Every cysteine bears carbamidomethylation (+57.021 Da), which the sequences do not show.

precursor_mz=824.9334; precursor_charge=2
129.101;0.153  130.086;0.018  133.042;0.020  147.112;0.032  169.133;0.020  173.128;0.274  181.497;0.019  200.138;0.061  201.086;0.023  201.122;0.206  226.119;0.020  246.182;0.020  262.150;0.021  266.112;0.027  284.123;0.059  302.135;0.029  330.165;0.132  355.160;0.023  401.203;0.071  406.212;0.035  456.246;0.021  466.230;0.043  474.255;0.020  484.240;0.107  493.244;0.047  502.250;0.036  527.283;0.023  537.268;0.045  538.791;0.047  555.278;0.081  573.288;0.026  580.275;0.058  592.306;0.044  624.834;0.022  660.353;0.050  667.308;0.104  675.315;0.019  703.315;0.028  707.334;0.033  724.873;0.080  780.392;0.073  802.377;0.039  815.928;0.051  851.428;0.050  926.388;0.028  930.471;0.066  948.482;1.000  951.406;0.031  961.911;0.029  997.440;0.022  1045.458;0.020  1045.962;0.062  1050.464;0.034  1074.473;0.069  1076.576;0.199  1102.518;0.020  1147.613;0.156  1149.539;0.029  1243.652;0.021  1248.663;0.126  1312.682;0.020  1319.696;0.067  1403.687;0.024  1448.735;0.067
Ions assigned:
m/z 147.112: y1
m/z 246.182: y2
m/z 406.212: y3
m/z 493.244: y4
m/z 580.275: y5
m/z 667.308: y6
m/z 780.392: y7
m/z 851.428: y8
m/z 948.482: y9
m/z 1076.576: y10
m/z 538.791: y10++
m/z 1147.613: y11
m/z 1248.663: y12
m/z 624.834: y12++
m/z 1319.696: y13
m/z 660.353: y13++
m/z 1448.735: y14
m/z 724.873: y14++
m/z 201.122: b2
m/z 330.165: b3
m/z 401.203: b4
m/z 502.250: b5
m/z 573.288: b6
m/z 1243.652: b13
m/z 1403.687: b14
m/z 129.101: y1-H2O
m/z 130.086: y1-NH3
m/z 930.471: y9-H2O
m/z 466.230: y9-NH3++
m/z 484.240: b5-H2O
m/z 555.278: b6-H2O
m/z 173.128: a2
m/z 474.255: a5
m/z 815.928: precursor-H2O++
m/z 200.138: int. AK
m/z 201.086: int. EA
m/z 284.123: int. EAT-H2O
m/z 302.135: int. EAT
m/z 456.246: int. PALSS
m/z 133.042: imm C(cam)
Peptide matches:
- SIEATAKPALSSSCVK (99%)
PTMs: only the fixed ones
Elemental formula: C69H121N19O25S
Calculated mass: 1647.8502 Da
Cleavages seen: 14 of 15
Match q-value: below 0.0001
Measured neutral mass: 1647.852 Da

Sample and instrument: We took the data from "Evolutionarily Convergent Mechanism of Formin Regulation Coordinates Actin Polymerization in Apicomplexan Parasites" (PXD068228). Organism(s): Toxoplasma gondii ME49. The sample: strain: ME49; extract: in-gel tryptic digest. Proteins were subjected to digestion with trypsin. The spectra were recorded on Orbitrap Eclipse.